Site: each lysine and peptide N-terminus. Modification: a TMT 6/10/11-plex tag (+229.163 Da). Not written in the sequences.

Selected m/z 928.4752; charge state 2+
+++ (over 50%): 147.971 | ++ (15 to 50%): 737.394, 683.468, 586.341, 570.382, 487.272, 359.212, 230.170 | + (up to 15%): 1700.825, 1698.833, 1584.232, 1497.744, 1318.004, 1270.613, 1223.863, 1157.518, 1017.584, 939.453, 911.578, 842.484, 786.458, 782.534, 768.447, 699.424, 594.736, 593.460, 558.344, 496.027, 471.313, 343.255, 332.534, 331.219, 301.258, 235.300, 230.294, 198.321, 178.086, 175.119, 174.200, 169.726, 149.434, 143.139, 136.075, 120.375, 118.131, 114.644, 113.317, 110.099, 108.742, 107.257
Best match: EQVISMSDNVFTTR
Conf.: 99%
Formula: C76[13C]4H131N20[15N]O27S; Calculated monoisotopic mass: 1854.9349 Da; Intensity explained: 37%; Measured neutral mass: 1854.936 Da; Residues the ladder does not order: S7-D8, N9-T13
What each peak is: 175.119 (y1), 230.170 (cleaved tag), 331.219 (a1), 359.212 (b1), 487.272 (b2), 558.344 (a3), 586.341 (b3), 699.424 (b4), 737.394 (y6), 768.447 (b5-H2O), 786.458 (b5), 939.453 (y8), 1157.518 (y10), 1270.613 (y11), 1497.744 (y13)

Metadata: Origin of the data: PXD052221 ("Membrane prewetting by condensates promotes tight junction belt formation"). Species: Canis lupus familiaris. Proteins were proteolysed with trypsin. The instrument used was Orbitrap Fusion Lumos.